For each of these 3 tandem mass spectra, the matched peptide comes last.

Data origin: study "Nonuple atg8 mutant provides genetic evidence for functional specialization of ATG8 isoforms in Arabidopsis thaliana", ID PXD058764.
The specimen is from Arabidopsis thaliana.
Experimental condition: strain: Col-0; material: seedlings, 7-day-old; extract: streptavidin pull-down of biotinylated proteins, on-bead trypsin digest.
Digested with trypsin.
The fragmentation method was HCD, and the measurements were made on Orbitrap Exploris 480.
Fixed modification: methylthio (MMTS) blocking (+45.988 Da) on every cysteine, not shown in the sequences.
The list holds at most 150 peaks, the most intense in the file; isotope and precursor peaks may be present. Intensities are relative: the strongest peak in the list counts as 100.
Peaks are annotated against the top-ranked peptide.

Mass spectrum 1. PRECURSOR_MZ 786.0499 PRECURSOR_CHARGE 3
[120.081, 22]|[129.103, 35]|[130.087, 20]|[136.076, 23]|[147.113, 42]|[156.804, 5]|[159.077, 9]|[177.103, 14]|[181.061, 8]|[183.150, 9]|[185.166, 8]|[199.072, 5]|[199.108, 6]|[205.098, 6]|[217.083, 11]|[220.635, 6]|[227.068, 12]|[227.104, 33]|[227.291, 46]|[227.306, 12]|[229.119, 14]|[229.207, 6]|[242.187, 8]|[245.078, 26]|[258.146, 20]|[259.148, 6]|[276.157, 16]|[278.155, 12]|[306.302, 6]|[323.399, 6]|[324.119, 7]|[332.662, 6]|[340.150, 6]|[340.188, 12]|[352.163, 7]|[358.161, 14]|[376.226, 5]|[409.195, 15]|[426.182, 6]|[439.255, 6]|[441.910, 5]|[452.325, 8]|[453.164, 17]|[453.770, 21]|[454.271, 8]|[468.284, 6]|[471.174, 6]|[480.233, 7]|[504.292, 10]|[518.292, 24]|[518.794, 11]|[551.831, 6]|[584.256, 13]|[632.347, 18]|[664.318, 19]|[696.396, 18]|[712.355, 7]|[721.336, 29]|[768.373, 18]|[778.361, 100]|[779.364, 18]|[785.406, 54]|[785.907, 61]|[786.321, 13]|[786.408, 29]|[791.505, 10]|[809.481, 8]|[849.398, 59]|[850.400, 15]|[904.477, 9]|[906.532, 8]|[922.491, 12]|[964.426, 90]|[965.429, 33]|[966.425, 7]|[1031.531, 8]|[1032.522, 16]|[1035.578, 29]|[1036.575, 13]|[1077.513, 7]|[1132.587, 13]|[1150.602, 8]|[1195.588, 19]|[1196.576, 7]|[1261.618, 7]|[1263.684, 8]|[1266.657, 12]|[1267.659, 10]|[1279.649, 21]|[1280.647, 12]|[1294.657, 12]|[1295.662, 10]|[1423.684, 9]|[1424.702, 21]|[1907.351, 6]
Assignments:
147.113,y1 +K
278.155,y2 +M
409.195,y3 +M
480.233,y4 +A
664.318,y6 +PS
332.662,y6^2
721.336,y7 +G
778.361,y8 +G
849.398,y9 +A
964.426,y10 +D
1077.513,y11 +I
245.078,b2 +ED
471.174,b4 +PE
584.256,b5 +L
712.355,b6 +K
922.491,b8 +PI
1035.578,b9 +L
518.292,b9^2
1150.602,b10 +D
1279.649,b11 +E
129.103,y1-H2O
130.087,y1-NH3
227.068,b2-H2O
324.119,b3-H2O
453.164,b4-H2O
904.477,b8-H2O
1132.587,b10-H2O
217.083,a2
159.077,internal SA
199.108,internal PE-CO
227.104,internal PE
229.119,internal LD
242.187,internal LK
340.150,internal LDE-H2O
340.188,internal PEL
358.161,internal LDE
439.255,internal PILD
452.325,internal LKPI
468.284,internal PELK
518.794,b9^2 isotope
779.364,y8 isotope
850.400,y9 isotope
965.429,y10 isotope
966.425,y10 2nd isotope
1036.575,b9 isotope
1280.647,b11 isotope
Sequences that fit:
* EDPELKPILDEIDAGGPSAMMK (firm, 99%)

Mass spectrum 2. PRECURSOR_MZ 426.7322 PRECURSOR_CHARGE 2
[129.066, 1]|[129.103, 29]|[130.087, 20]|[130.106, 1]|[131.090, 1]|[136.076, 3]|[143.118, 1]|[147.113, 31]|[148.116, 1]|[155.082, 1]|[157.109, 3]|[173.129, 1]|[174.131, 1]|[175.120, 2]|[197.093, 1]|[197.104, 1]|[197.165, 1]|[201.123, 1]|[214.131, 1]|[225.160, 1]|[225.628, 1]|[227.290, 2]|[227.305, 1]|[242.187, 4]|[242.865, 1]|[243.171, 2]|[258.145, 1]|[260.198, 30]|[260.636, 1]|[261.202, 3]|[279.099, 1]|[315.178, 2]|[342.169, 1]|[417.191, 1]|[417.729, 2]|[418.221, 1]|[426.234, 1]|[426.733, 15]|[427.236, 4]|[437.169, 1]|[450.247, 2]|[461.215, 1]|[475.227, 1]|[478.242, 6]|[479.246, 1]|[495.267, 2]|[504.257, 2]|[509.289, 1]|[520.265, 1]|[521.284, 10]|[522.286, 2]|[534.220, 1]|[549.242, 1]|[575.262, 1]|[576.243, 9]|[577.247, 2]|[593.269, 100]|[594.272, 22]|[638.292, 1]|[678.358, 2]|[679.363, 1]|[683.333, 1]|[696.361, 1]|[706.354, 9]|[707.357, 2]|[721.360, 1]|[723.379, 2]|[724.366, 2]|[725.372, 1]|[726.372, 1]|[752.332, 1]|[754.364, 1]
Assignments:
147.113,y1 +K
260.198,y2 +L
696.361,y6
214.131,b2 +RG
315.178,b3 +T
478.242,b4 +Y
593.269,b5 +D
706.354,b6 +L
129.103,y1-H2O
130.087,y1-NH3
242.187,y2-H2O
243.171,y2-NH3
197.104,b2-NH3
461.215,b4-NH3
575.262,b5-H2O
576.243,b5-NH3
450.247,a4
678.358,a6
417.729,precursor-H2O^2
418.221,precursor-NH3^2
426.733,precursor^2
279.099,internal YD
437.169,internal GTYD
136.076,imm. Y
130.106,y1-H2O isotope
131.090,y1-NH3 isotope
148.116,y1 isotope
261.202,y2 isotope
427.236,precursor^2 isotope
479.246,b4 isotope
577.247,b5-NH3 isotope
594.272,b5 isotope
679.363,a6 isotope
707.357,b6 isotope
Sequences that fit:
* RGTYDLK (firm, 99%)

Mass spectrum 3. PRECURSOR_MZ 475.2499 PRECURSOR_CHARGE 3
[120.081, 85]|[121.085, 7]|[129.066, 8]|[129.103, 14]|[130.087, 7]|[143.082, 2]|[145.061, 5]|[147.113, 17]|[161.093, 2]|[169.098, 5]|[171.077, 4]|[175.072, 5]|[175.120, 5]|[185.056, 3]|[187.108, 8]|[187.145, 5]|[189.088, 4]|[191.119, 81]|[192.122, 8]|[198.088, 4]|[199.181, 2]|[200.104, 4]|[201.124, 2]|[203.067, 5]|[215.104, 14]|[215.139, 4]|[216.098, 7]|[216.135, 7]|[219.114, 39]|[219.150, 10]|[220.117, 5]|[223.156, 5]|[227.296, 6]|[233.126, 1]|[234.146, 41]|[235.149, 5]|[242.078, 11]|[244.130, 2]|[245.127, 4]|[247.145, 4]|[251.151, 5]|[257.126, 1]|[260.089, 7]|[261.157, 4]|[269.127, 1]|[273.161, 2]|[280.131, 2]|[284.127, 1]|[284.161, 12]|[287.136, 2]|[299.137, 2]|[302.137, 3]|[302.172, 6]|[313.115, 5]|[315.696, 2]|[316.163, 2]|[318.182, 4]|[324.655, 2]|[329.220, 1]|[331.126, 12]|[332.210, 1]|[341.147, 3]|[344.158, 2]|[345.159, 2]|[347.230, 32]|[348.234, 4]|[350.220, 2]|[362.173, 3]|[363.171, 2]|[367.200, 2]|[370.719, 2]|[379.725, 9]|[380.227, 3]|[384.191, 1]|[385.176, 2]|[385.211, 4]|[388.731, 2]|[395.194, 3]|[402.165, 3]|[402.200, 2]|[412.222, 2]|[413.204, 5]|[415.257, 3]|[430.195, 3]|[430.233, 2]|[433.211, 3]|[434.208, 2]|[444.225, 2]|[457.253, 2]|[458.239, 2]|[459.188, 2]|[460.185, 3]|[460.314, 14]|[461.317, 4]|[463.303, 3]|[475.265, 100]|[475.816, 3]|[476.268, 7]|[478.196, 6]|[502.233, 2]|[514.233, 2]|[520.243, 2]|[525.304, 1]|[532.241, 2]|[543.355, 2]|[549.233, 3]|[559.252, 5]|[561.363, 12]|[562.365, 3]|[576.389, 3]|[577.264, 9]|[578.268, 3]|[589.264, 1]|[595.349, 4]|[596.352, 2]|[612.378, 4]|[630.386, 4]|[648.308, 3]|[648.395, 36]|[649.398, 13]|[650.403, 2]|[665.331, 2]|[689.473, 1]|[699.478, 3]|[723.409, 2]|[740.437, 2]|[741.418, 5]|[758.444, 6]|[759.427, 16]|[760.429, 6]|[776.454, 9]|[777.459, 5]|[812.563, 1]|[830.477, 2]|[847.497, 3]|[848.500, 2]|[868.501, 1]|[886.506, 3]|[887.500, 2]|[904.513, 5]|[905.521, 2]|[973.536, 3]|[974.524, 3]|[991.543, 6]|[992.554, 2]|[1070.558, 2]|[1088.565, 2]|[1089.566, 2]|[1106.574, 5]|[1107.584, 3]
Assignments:
147.113,y1 +K
234.146,y2 +S
347.230,y3 +I
460.314,y4 +I
561.363,y5 +T
648.395,y6 +S
776.454,y7 +Q
388.731,y7^2
847.497,y8 +A
904.513,y9 +G
991.543,y10 +S
1106.574,y11 +D
219.114,b2 +AF
318.182,b3 +V
433.211,b4 +D
520.243,b5 +S
577.264,b6 +G
648.308,b7 +A
129.103,y1-H2O
130.087,y1-NH3
216.135,y2-H2O
329.220,y3-H2O
543.355,y5-H2O
630.386,y6-H2O
315.696,y6-H2O^2
758.444,y7-H2O
759.427,y7-NH3
379.725,y7-H2O^2
886.506,y9-H2O
973.536,y10-H2O
974.524,y10-NH3
1088.565,y11-H2O
502.233,b5-H2O
559.252,b6-H2O
191.119,a2
129.066,internal GA
145.061,internal SG
161.093,internal ST-CO
171.077,internal ST-H2O
175.072,internal DS-CO
185.056,internal DS-H2O
187.108,internal VD-CO
187.145,internal TI-CO
189.088,internal ST
198.088,internal QS-H2O
200.104,internal AQ
201.124,internal IS
203.067,internal DS
215.104,internal VD
215.139,internal TI
216.098,internal QS
219.150,internal FV-CO
242.078,internal DSG-H2O
247.145,internal FV
257.126,internal GAQ
260.089,internal DSG
269.127,internal AQS-H2O
284.127,internal VDS-H2O
284.161,internal STI-H2O
287.136,internal AQS
302.137,internal VDS
302.172,internal STI
331.126,internal DSGA
344.158,internal SGAQ
362.173,internal FVD
415.257,internal STII
430.233,internal QSTI
120.081,imm. F
121.085,imm. F isotope
192.122,a2 isotope
220.117,b2 isotope
235.149,y2 isotope
348.234,y3 isotope
380.227,y7-H2O^2 isotope
461.317,y4 isotope
562.365,y5 isotope
578.268,b6 isotope
649.398,y6 isotope
650.403,y6 2nd isotope
760.429,y7-NH3 isotope
777.459,y7 isotope
848.500,y8 isotope
905.521,y9 isotope
992.554,y10 isotope
1089.566,y11-H2O isotope
1107.584,y11 isotope
Sequences that fit:
* AFVDSGAQSTIISK (good, 90%)